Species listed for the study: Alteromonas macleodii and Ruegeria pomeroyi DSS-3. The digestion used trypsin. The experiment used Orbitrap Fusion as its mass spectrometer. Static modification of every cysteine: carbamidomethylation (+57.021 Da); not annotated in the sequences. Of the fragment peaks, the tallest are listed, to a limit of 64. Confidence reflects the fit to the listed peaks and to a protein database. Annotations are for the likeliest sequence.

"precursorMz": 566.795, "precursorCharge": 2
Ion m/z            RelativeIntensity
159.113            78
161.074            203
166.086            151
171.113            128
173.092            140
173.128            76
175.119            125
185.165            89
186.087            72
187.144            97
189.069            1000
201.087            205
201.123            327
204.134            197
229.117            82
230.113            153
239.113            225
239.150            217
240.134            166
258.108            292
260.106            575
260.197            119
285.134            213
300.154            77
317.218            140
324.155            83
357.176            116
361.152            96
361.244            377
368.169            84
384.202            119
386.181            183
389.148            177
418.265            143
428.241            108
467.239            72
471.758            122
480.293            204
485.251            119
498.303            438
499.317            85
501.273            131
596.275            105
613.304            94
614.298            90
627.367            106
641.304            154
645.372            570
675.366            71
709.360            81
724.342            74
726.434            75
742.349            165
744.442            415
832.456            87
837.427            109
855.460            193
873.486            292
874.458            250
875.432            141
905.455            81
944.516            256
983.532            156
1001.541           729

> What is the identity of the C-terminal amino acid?
Residue: lysine (K).

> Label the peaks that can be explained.
y2: 260.197
y3: 361.244
y4: 498.303
y5: 645.372
y6: 744.442
y7: 873.486
y8: 944.516
y9: 1001.541
y9++: 501.273
b2: 189.069
b3: 260.106
b4: 389.148
y4-H2O: 480.293
y5-H2O: 627.367
y6-H2O: 726.434
y7-H2O++: 428.241
y9-H2O: 983.532
a2: 161.074
a4: 361.152
int(AE-CO): 173.092
int(AE): 201.087
int(EV-CO): 201.123
int(EV): 229.117
int(HT): 239.113
int(GAE): 258.108
int(FH): 285.134
int(AEV): 300.154
int(GAEV): 357.176
int(FHT-H2O): 368.169
int(VFH): 384.202
int(FHT): 386.181
int(VFHT): 485.251

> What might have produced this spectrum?
MGAEVFHTLK 0.99